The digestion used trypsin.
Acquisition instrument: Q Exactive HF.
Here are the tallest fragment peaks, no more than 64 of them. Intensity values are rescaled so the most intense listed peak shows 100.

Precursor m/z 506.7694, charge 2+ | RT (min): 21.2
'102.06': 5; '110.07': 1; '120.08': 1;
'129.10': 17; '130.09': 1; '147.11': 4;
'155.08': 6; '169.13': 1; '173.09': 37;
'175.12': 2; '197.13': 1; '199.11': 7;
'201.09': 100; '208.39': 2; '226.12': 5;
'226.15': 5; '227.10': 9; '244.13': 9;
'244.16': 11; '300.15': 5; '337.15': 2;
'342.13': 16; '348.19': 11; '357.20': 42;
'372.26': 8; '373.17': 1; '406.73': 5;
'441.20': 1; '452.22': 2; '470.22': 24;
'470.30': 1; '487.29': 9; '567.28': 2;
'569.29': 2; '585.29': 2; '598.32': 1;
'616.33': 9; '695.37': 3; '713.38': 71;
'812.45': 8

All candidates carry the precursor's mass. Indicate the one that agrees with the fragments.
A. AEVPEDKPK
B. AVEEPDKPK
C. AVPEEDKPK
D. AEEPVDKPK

Candidate A. Matched b and y fragment ions: 11 for A, 7 for B, 5 for C and 7 for D.

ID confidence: firm
Ion assignments: 147.11 (y1) | 244.16 (y2) | 372.26 (y3) | 487.29 (y4) | 616.33 (y5) | 713.38 (y6) | 357.20 (y6²⁺) | 812.45 (y7) | 406.73 (y7²⁺) | 201.09 (b2) | 300.15 (b3) | 129.10 (y1-H2O) | 130.09 (y1-NH3) | 226.15 (y2-H2O) | 598.32 (y5-H2O) | 695.37 (y6-H2O) | 348.19 (y6-H2O²⁺) | 173.09 (a2) | 169.13 (int. VP-CO) | 197.13 (int. VP) | 199.11 (int. PE-CO) | 227.10 (int. PE) | 244.13 (int. DK) | 342.13 (int. PED) | 373.17 (int. EDK) | 441.20 (int. VPED) | 470.22 (int. PEDK) | 567.28 (int. PEDKP) | 102.06 (imm. E)